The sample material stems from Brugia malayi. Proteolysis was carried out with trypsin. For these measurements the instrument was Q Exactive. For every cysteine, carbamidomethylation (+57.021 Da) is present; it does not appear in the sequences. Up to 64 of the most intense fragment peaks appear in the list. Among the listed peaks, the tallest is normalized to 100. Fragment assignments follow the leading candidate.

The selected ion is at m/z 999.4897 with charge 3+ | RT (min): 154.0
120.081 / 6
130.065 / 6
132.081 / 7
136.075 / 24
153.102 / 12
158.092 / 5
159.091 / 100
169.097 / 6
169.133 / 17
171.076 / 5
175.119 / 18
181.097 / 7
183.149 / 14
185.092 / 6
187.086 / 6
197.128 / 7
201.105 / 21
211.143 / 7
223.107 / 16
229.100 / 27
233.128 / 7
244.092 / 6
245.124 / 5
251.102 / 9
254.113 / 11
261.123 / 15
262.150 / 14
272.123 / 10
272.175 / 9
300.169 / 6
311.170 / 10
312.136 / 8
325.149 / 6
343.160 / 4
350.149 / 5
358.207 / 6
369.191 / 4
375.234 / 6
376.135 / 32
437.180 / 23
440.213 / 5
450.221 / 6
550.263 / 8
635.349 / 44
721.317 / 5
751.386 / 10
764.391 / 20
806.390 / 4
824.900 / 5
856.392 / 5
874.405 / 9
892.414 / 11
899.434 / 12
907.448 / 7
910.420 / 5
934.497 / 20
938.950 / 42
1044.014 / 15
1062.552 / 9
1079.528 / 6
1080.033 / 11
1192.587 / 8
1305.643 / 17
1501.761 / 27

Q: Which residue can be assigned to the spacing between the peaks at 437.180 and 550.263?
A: Gap: 113.083 | Match: leucine or isoleucine (L/I) | Residue mass: 113.084

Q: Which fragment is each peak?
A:
- 175.119: y1 +R
- 262.150: y2 +S
- 375.234: y3 +I
- 635.349: y5 +PY
- 764.391: y6 +E
- 934.497: y8 +GI
- 1062.552: y9 +Q
- 1305.643: y11 +NE
- 1501.761: y13 +PV
- 751.386: y13^2+
- 824.900: y14^2+ +M[Oxidation]
- 938.950: y16^2+ +PM
- 1044.014: y18^2+ +PI
- 1079.528: y19^2+ +A
- 251.102: b2 +SY
- 437.180: b3 +W
- 550.263: b4 +L
- 910.420: b8
- 158.092: y1-NH3
- 245.124: y2-NH3
- 358.207: y3-NH3
- 892.414: b8-H2O
- 223.107: a2
- 169.097: int(AP)
- 169.133: int(PV-CO)
- 183.149: int(PI-CO)
- 197.128: int(PV)
- 201.105: int(PM-CO)
- 211.143: int(PI)
- 229.100: int(PM)
- 233.128: int(PY-CO)
- 244.092: int(NE)
- 261.123: int(PY)
- 272.175: int(WL-CO)
- 300.169: int(WL)
- 311.170: int(PVN)
- 325.149: int(VNE-H2O)
- 343.160: int(VNE)
- 350.149: int(YW)
- 376.135: int(PMM[Oxidation])
- 440.213: int(PVNE)
- 136.075: immonium Y
- 159.091: immonium W
- 1080.033: y19^2+ M+1

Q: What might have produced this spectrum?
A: SYWLSTTAPIPMM[Oxidation]PVNEQGIEPYISR - highly likely, 85%; or SYWLSTTAPIPM[Oxidation]MPVNEQGIEPYISR - less likely, 15%

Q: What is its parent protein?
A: BMA-LET-2 (Bma-let-2, A0A4E9F237), residues 1608 to 1633.